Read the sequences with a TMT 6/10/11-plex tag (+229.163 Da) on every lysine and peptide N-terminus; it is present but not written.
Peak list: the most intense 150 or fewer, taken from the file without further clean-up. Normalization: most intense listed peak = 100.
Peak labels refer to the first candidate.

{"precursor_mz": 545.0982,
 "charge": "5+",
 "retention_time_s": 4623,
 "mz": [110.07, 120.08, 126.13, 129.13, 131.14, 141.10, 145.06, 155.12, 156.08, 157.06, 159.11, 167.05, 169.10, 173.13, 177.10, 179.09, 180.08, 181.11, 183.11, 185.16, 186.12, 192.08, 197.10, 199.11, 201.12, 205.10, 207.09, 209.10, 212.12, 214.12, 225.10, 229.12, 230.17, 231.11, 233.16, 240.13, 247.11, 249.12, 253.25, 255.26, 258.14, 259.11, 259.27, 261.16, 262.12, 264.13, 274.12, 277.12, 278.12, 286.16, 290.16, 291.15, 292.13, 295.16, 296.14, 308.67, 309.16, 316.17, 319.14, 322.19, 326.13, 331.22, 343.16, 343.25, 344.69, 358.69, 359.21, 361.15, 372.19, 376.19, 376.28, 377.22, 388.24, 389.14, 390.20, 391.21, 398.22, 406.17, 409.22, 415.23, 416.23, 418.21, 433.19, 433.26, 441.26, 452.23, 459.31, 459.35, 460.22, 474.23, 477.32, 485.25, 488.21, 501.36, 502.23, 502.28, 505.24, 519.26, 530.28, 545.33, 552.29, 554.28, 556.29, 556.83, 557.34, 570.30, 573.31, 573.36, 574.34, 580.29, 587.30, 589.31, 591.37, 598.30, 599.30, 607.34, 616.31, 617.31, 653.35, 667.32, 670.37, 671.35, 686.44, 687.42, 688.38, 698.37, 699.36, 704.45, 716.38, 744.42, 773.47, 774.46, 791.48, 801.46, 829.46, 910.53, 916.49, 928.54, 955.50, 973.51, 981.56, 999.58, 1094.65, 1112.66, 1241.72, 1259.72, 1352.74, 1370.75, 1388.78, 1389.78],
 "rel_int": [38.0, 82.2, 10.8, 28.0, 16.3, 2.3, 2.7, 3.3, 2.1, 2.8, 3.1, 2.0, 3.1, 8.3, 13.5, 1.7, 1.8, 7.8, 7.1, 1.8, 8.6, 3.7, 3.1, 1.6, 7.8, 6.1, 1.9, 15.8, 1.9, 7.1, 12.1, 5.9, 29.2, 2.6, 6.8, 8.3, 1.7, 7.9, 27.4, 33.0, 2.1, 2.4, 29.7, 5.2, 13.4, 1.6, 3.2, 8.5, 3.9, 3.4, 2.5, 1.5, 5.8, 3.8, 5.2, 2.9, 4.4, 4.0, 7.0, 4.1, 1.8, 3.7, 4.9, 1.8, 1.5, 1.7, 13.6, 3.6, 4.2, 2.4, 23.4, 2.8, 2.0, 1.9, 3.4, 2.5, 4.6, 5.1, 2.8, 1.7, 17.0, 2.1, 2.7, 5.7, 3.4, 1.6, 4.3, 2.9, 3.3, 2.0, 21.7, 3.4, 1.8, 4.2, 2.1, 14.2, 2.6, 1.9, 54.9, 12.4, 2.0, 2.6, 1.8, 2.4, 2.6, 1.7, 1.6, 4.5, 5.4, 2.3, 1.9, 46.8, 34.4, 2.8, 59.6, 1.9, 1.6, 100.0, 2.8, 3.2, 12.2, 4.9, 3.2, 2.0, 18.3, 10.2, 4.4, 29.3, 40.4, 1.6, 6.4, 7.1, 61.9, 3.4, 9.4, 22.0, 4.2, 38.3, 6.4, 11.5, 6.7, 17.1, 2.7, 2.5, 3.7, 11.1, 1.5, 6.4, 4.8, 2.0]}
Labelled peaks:
- y(1), 376.28
- y(2), 477.32
- y(3), 591.37
- y(4), 704.45
- y(5), 791.48
- y(6), 928.54
- y(7), 999.58
- y(8), 1112.66
- y(8)++, 556.83
- y(9), 1259.72
- y(10), 1388.78
- y(11)++, 744.42
- b(1), 359.21
- b(2), 416.23
- b(3), 530.28
- b(4), 617.31
- b(5), 716.38
- b(6), 829.46
- b(7), 916.49
- b(8), 973.51
- y(2)-H2O, 459.31
- y(3)-H2O, 573.36
- y(3)-NH3, 574.34
- y(4)-H2O, 686.44
- y(4)-NH3, 687.42
- y(5)-H2O, 773.47
- y(5)-NH3, 774.46
- y(6)-H2O, 910.53
- y(7)-H2O, 981.56
- y(8)-H2O, 1094.65
- y(9)-H2O, 1241.72
- y(10)-H2O, 1370.75
- b(2)-H2O, 398.22
- b(4)-H2O, 599.30
- b(5)-H2O, 698.37
- b(5)-NH3, 699.36
- b(8)-H2O, 955.50
- a(1), 331.22
- a(2), 388.24
- a(3), 502.28
- a(4), 589.31
- a(5), 688.38
- a(6), 801.46
- int. SG, 145.06
- int. LS-CO, 173.13
- int. GF-CO, 177.10
- int. AH-CO, 181.11
- int. LS-H2O, 183.11
- int. NV-CO, 186.12
- int. LS, 201.12
- int. GF, 205.10
- int. HS-H2O, 207.09
- int. AH, 209.10
- int. NV, 214.12
- int. HS, 225.10
- int. VE, 229.12
- int. FL-CO, 233.16
- int. LSG-H2O, 240.13
- int. EF-CO, 249.12
- int. LSG, 258.14
- int. EF-H2O, 259.11
- int. FL, 261.16
- int. FN, 262.12
- int. SGF-H2O, 274.12
- int. EF, 277.12
- int. AHS-H2O, 278.12
- int. SGF, 292.13
- int. AHS, 296.14
- int. GFN, 319.14
- int. LAH, 322.19
- int. NVE, 343.16
- int. EFL-H2O, 372.19
- int. VEF, 376.19
- int. EFL, 390.20
- int. SGFN, 406.17
- int. LAHS, 409.22
- int. GFNV, 418.21
- int. HSLN, 452.23
- imm. H, 110.07
- imm. F, 120.08
- tag ion, 230.17
- tag reporter, 126.13
- tag reporter, 129.13
- tag reporter, 131.14
- y(10) isotope, 1389.78
Sequence: EGNSVLSGFNVEFLAHSLNTK
Match probability: 99%
Error: +0.3 ppm
Share of listed intensity explained: 81%
Bonds covered: 19 of 20
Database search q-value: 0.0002
Measured neutral mass: 2720.455 Da
Stretches of unproven order: F9-N10

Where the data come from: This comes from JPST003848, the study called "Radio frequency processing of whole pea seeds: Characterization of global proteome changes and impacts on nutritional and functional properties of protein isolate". The sample originates from Lathyrus oleraceus subsp. oleraceus. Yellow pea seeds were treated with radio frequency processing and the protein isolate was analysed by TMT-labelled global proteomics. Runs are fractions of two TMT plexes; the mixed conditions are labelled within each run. Sample conditions: material: seed protein isolate. Proteins were digested with trypsin. MS/MS acquired on Q Exactive.